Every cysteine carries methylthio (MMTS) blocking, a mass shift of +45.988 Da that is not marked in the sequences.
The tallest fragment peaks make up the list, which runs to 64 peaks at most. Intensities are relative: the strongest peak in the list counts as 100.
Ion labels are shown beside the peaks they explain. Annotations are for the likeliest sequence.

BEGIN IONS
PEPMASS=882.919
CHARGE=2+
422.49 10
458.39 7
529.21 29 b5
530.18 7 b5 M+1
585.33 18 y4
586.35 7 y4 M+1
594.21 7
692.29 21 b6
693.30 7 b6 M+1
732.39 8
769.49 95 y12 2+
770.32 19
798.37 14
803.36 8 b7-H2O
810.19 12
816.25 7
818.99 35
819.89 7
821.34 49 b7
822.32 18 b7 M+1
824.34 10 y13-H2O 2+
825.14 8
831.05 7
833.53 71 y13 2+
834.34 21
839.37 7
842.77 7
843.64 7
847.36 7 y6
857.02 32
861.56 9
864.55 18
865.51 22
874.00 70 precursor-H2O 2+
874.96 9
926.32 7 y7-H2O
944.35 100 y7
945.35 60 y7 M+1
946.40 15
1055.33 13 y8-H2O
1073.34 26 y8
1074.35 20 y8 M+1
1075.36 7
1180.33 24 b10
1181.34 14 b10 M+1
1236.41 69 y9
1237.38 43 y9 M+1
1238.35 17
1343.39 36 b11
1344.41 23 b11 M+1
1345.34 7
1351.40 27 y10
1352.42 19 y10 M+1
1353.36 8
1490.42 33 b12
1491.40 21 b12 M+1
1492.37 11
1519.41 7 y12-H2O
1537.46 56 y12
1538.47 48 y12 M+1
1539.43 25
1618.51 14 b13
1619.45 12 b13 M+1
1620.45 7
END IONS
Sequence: VKGEDYEPCLYFKK
Match confidence: confident, 99%
Close rivals: none in contention
Mods: only the fixed ones; Calculated monoisotopic mass: 1763.8263 Da; Backbone bonds with an ion: 11 of 13; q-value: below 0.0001; Protein's organism: Bemisia tabaci; Residues whose order the peaks leave open: G3-E4, C9-L10

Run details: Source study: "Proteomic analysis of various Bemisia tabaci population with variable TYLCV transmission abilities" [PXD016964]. Organism(s): Bemisia tabaci. Sample conditions: material: whole adult insects; medium: cotton seedlings. The protein sample was treated with trypsin for digestion. Instrument | LTQ Orbitrap Velos. Fragment tolerance: 0.5 m/z.